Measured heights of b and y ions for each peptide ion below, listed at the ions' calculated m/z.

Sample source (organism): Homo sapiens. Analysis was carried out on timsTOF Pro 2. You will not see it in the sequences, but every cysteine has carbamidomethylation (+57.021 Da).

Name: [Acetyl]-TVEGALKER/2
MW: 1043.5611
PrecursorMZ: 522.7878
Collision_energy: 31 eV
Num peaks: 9
304.162 35 y2
432.257 25 y3
500.235 7 b5
545.341 65 y4
616.378 13 y5
673.399 100 y6
802.442 33 y7
870.457 42 b8
901.510 6 y8

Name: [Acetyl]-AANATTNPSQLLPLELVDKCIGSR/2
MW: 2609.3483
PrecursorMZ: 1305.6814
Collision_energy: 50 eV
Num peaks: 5
471.220 100 b5
572.267 13 b6
592.287 69 y5
1386.741 31 y12
1612.909 15 y14

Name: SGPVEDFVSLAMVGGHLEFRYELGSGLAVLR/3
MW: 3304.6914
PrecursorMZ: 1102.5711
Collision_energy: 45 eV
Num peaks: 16
341.182 51 b4
470.225 70 b5
585.251 52 b6
667.383 68 y12^2+
732.320 48 b7
740.917 21 y13^2+
772.468 36 y8
913.443 35 b18^2+
987.531 41 y18^2+
1102.542 19 b11
1102.586 100 y20^2+
1138.104 32 y21^2+
1238.162 51 y23^2+
1287.697 38 y24^2+
1418.744 76 y26^2+
1483.266 32 y27^2+

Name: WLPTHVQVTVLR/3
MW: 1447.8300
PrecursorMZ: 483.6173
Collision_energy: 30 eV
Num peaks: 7
387.271 80 y3
476.290 25 y8^2+
488.319 100 y4
587.388 95 y5
715.446 90 y6
814.515 25 y7
1052.621 27 y9

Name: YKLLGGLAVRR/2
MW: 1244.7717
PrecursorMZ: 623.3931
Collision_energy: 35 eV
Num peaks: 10
292.166 100 b2
405.250 43 b3
430.288 12 y3
501.326 11 y4
518.334 26 b4
671.431 59 y6
728.453 68 y7
745.461 53 b7
841.537 46 y8
954.621 31 y9

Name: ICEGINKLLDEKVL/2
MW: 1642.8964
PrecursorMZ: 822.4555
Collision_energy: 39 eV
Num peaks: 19
274.122 58 b2
359.265 42 y3
403.165 22 b3
460.186 22 b4
488.308 34 y4
573.270 46 b5
603.335 100 y5
687.313 48 b6
716.419 29 y6
815.408 55 b7
829.503 12 y7
928.492 22 b8
1041.576 71 b9
1071.641 12 y9
1156.603 45 b10
1241.746 22 y11
1285.646 55 b11
1370.789 27 y12
1413.741 35 b12

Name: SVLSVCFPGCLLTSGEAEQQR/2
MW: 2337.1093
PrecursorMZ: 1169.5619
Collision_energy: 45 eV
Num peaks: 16
431.236 17 y3
486.292 38 b5
560.279 39 y4
631.316 33 y5
760.358 35 y6
793.391 31 b7
817.380 29 y7
904.412 32 y8
947.466 47 b9
1005.460 54 y9
1118.544 15 y10
1220.580 46 b11
1231.628 14 y11
1448.680 100 y13
1545.733 14 y14
1692.801 18 y15